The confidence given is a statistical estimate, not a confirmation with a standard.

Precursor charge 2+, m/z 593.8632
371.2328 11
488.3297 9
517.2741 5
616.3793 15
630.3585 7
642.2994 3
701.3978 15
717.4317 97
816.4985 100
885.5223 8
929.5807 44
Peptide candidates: {"GSLLVTQSILR": "very likely"}
Modified residues: none
Monoisotopic mass: 1185.7081 Da
Share of listed intensity explained: 88%
Bonds covered: 5 of 10
Neutral mass: 1185.712 Da
Identified fragments: 816.4985 (y7+) | 717.4317 (y6+) | 929.5807 (y8+) | 616.3793 (y5+) | 371.2328 (b4+) | 488.3297 (y4+)

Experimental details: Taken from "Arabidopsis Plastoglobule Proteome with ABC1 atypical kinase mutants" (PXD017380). Material from Arabidopsis thaliana was analysed. enzyme=trypsin. Mass spectrometer used: Q Exactive.